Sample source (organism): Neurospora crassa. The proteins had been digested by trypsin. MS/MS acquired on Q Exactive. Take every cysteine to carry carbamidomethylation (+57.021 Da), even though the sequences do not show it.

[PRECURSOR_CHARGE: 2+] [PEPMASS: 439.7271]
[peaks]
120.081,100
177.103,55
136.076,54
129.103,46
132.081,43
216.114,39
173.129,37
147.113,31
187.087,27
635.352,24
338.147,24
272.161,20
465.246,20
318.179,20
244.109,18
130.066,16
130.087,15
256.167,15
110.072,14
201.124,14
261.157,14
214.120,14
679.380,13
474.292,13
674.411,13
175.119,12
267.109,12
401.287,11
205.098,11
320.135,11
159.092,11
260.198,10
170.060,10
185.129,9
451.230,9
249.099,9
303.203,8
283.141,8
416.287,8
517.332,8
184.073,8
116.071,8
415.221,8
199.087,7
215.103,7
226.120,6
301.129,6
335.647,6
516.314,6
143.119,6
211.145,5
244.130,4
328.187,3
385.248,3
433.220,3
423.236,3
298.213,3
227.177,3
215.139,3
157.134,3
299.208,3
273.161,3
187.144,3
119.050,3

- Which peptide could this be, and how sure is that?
  GWGLFGNK
Est. probability: 99%

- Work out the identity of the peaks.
  120.08 [immonium F], 129.10 [y1-H2O+], 130.09 [y1-NH3+], 147.11 [y1+], 159.09 [immonium W], 216.11 [a2+], 244.11 [b2+], 244.13 [y2-NH3+], 261.16 [y2+], 301.13 [b3+], 318.18 [y3+], 465.25 [y4+], 635.35 [y6+]

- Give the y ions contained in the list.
  y1, y2, y3, y4 and y6.

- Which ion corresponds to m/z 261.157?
  At m/z 261.157 the ion is y2+, which denotes the last 2 residues (NK), charge 1+.

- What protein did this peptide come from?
  Probable vesicular-fusion protein sec17 homolog (B1D1.150, Q9P6A5), residues 22 to 29.